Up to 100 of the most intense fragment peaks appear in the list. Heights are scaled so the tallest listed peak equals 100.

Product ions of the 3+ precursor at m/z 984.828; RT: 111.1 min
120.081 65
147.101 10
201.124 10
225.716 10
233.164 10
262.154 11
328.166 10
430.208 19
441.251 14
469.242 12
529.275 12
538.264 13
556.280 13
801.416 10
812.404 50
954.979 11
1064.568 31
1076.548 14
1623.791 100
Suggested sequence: EPFISLNPFGQVPAFEDGDLKLFESR [tentative, 60%]
Explained peaks: y2+ +SR = 262.154 | y4+ +FE = 538.264 | y9+ = 1064.568 | y14+ = 1623.791 | y14++ = 812.404 | y19++ = 1076.548 | b7+ = 801.416 | b4-H2O+ = 469.242 | b5-H2O+ = 556.280 | internal IS = 201.124 | internal PFGQ = 430.208 | internal PFGQV = 529.275 | Imm-F = 120.081

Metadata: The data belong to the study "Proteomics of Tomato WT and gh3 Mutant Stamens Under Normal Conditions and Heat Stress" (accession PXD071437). The sample analysed here came from Solanum lycopersicum. Experimental condition: strain: Micro-Tom; material: stamens from 10 mm floral buds. Cleaved with trypsin. Instrument used: Q Exactive.